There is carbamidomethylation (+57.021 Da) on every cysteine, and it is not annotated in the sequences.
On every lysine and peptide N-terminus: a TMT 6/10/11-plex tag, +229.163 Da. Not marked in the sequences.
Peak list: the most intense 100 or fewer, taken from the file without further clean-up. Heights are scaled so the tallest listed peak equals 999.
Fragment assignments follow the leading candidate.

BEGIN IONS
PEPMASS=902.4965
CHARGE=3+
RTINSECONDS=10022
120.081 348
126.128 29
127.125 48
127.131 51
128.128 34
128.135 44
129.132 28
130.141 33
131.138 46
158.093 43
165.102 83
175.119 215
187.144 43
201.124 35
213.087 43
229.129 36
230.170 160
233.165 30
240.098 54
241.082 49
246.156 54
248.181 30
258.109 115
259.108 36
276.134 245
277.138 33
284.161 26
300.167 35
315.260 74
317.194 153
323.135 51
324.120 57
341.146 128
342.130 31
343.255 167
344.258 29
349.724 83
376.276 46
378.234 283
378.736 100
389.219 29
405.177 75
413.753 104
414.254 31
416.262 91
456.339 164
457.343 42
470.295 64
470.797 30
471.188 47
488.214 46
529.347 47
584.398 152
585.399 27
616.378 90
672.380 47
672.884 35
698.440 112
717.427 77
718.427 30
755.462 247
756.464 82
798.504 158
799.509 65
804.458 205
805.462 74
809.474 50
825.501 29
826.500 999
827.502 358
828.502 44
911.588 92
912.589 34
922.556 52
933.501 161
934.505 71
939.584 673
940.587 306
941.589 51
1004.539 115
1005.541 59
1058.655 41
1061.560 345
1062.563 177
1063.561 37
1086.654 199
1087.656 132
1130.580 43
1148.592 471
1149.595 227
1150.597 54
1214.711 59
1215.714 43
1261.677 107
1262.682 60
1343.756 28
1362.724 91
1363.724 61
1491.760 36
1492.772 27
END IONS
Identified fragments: 120.081 -> imm(F), 126.128 -> tag reporter, 127.125 -> tag reporter, 127.131 -> tag reporter, 128.128 -> tag reporter, 128.135 -> tag reporter, 129.132 -> tag reporter, 130.141 -> tag reporter, 131.138 -> tag reporter, 158.093 -> y1-NH3, 175.119 -> y1, 201.124 -> internal LS, 229.129 -> y2-NH3, 230.170 -> cleaved tag, 240.098 -> internal QE-H2O, 246.156 -> y2, 258.109 -> internal QE, 276.134 -> internal FQ, 277.138 -> internal FQ iso1, 300.167 -> y3-NH3, 315.260 -> a1, 317.194 -> y3, 343.255 -> b1, 344.258 -> b1 iso1, 389.219 -> internal IFQ, 405.177 -> internal FQE, 416.262 -> y4, 456.339 -> b2, 457.343 -> b2 iso1, 529.347 -> y5, 584.398 -> b3, 585.399 -> b3 iso1, 616.378 -> y6, 698.440 -> b4, 717.427 -> y7, 718.427 -> y7 iso1, 755.462 -> b5, 756.464 -> b5 iso1, 798.504 -> a6, 799.509 -> a6 iso1, 804.458 -> y8, 805.462 -> y8 iso1, 809.474 -> b6-NH3, 826.500 -> b6, 827.502 -> b6 iso1, 828.502 -> b6 iso2, 911.588 -> a7, 912.589 -> a7 iso1, 922.556 -> b7-NH3, 933.501 -> y9, 934.505 -> y9 iso1, 939.584 -> b7, 940.587 -> b7 iso1, 941.589 -> b7 iso2, 1004.539 -> y10, 1005.541 -> y10 iso1, 1058.655 -> a8, 1061.560 -> y11, 1062.563 -> y11 iso1, 1063.561 -> y11 iso2, 1086.654 -> b8, 1087.656 -> b8 iso1, 1130.580 -> y12-H2O, 1148.592 -> y12, 1149.595 -> y12 iso1, 1150.597 -> y12 iso2, 1214.711 -> b9, 1215.714 -> b9 iso1, 1261.677 -> y13, 1262.682 -> y13 iso1, 1343.756 -> b10, 1362.724 -> y14, 1363.724 -> y14 iso1, 1491.760 -> y15, 1492.772 -> y15 iso1
Shortlist:
1. IIQNGAIFQETLSGAESTSLVAAR: 0.99
Molecular formula: C115[13C]4H198N31[15N]O39
Calculated monoisotopic mass: 2704.4598 Da
Precursor mass error: +2.9 ppm
Matched intensity: 86%
Organism: Homo sapiens

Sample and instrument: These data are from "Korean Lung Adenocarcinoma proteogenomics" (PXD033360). Organism(s): Homo sapiens. Recorded for this sample: material: lung tissue; clinical group: never-smoker lung adenocarcinoma without EGFR or ALK alteration; extract: tryptic peptides, high-pH reversed-phase fraction, global proteome; fraction: 5. Proteins were subjected to digestion with trypsin. MS/MS on Q Exactive, fragmentation by HCD.